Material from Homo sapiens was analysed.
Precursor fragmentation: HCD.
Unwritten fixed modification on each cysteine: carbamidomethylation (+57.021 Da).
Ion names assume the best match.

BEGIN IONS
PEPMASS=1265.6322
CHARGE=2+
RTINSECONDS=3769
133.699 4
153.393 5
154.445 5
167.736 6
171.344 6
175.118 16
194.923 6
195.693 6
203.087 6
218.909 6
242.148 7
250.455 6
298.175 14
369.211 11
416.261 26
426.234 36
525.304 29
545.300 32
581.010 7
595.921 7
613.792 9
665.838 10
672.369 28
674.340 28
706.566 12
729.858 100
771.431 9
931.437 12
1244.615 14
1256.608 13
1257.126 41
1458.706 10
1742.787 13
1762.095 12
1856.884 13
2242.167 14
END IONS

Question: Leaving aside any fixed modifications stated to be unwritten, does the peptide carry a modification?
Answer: Yes, it carries acetylation on the N-terminus.

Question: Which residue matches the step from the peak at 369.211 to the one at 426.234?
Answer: A gap of 57.023 fits glycine (G), residue mass 57.021.

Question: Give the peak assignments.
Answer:
175.118 → y1
242.148 → internal IQ
298.175 → b3
369.211 → b4
416.261 → y3
426.234 → b5
525.304 → b6
545.300 → y4
672.369 → b7
674.340 → y5
729.858 → y11++
771.431 → b8
931.437 → y7
1256.608 → precursor-H2O++
1257.126 → precursor-NH3++
1458.706 → y11
1742.787 → y13-NH3
1856.884 → b16

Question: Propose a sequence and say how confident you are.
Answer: (ac)-AALAGVFVWDEERIQEEELQR
Confidence: 99%

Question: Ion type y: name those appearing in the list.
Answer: y1, y3, y4, y5, y7 and y11.

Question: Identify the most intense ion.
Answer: The identity of the m/z 729.858 peak is y11++: the last 11 residues (EERIQEEELQR), charge 2+.

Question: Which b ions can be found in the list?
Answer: b3, b4, b5, b6, b7, b8 and b16.